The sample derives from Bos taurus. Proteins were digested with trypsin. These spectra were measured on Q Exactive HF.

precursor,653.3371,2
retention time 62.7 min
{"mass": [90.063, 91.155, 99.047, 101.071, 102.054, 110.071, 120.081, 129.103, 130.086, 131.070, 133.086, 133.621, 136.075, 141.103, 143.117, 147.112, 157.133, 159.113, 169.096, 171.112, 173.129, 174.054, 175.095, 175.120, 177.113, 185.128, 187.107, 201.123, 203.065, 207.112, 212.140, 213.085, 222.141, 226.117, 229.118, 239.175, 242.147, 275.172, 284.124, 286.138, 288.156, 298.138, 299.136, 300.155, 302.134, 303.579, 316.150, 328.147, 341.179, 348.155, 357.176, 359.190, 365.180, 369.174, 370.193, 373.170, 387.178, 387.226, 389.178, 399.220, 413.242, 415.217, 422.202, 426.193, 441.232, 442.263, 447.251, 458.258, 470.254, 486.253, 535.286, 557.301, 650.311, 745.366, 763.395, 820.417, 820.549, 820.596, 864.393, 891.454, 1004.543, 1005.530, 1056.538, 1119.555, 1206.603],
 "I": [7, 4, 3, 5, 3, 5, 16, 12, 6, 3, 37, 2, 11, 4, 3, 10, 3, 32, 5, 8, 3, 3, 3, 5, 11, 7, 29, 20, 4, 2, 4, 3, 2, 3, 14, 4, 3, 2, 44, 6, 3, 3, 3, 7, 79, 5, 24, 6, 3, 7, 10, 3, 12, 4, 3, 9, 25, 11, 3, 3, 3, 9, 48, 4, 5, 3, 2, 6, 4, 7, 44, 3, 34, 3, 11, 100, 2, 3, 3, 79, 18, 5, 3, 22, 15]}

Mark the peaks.
147.112 -> y1 | 365.180 -> y2 | 422.202 -> y3 | 535.286 -> y4 | 650.311 -> y5 | 763.395 -> y6 | 820.417 -> y7 | 891.454 -> y8 | 1004.543 -> y9 | 1119.555 -> y10 | 1206.603 -> y11 | 187.107 -> b2 | 302.134 -> b3 | 415.217 -> b4 | 486.253 -> b5 | 129.103 -> y1-18 | 130.086 -> y1-17 | 348.155 -> y2-17 | 169.096 -> b2-18 | 284.124 -> b3-18 | 159.113 -> a2 | 458.258 -> a5 | 143.117 -> int(GL-28) | 157.133 -> int(LA-28) | 171.112 -> int(GL) | 185.128 -> int(LA) | 201.123 -> int(DL-28) | 203.065 -> int(SD) | 229.118 -> int(DL) | 242.147 -> int(LAG) | 286.138 -> int(GLD) | 298.138 -> int(SDL-18) | 300.155 -> int(DLA) | 316.150 -> int(SDL) | 357.176 -> int(DLAG) | 389.178 -> int(IGW[Dioxidation]) | 399.220 -> int(GLDI)

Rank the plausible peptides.
VSDLAGLDIGW[Dioxidation]K
Confidence: 90%
Competing matches: n/a

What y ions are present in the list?
y1, y2, y3, y4, y5, y6, y7, y8, y9, y10 and y11.